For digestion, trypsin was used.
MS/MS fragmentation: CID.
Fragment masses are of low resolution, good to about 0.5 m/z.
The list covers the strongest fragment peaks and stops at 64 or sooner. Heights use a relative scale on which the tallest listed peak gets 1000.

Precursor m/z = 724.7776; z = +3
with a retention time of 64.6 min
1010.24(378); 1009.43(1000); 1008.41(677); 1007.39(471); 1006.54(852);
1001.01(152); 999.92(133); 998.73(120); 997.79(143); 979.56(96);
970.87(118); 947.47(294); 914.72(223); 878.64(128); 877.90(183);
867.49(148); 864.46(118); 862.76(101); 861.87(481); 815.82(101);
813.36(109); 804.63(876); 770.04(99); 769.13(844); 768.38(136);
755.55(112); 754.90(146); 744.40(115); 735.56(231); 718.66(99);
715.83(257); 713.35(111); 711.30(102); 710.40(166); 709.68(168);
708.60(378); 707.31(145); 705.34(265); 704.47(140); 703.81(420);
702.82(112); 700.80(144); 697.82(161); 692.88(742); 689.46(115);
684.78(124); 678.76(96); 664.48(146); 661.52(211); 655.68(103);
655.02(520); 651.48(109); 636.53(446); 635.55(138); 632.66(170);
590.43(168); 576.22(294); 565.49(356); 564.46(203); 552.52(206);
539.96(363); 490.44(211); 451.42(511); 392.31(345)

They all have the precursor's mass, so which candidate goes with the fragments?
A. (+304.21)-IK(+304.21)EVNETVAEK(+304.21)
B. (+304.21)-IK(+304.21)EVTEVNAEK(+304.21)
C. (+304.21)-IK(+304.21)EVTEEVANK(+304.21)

C, namely (+304.21)-IK(+304.21)EVTEEVANK(+304.21).

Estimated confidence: 99%
Identified fragments: 804.63 b(9)^2, 769.13 b(8)^2, 655.02 b(6)^2, 451.42 y(1), 861.87 b(10)^2, 636.53 y(3), 539.96 b(4)^2, 565.49 y(2), 735.56 y(4), 490.44 b(3)^2, 590.43 b(5)^2, 864.46 y(5)